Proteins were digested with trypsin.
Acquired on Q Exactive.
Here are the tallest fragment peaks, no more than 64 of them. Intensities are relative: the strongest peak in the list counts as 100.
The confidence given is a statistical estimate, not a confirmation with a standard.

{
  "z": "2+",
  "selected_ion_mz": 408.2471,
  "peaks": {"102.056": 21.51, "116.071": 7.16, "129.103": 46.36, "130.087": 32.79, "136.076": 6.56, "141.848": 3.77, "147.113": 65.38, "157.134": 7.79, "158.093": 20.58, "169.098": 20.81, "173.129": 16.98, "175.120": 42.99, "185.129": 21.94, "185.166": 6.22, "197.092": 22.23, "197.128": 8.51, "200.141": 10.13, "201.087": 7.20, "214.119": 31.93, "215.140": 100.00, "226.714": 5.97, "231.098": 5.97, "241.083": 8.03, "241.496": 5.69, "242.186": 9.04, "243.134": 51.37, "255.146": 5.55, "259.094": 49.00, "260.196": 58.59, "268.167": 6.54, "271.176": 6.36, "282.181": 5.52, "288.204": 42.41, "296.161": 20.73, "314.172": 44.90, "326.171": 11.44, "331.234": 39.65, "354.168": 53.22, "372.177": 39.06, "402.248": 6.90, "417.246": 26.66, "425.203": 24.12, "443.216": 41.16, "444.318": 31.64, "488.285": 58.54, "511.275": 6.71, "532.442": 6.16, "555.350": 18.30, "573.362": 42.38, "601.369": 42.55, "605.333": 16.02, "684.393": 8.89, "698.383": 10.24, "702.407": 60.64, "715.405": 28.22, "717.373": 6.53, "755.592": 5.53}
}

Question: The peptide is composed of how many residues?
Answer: 7 residues.

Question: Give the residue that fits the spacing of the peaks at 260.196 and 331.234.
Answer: The distance between the peaks is 71.038, which fits the residue mass of alanine (A), 71.037.

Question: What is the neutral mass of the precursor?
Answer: The m/z less the proton mass (1.00728), all multiplied by 2, is 814.480 Da.

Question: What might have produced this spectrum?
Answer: IEELALK - confident, 99%

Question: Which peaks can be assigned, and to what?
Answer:
102.056: Imm-E
129.103: y1-18
130.087: y1-17
147.113: y1
157.134: int. LA-28
185.129: int. LA
215.140: a2
231.098: int. EE-28
241.083: int. EE-18
242.186: y2-18
243.134: b2
259.094: int. EE
260.196: y2
296.161: int. ELA-18
314.172: int. ELA
331.234: y3
354.168: b3-18
372.177: b3
443.216: int. EELA
444.318: y4
555.350: y5-18
573.362: y5
684.393: y6-18
702.407: y6

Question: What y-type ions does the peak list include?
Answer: y1, y2, y3, y4, y5 and y6.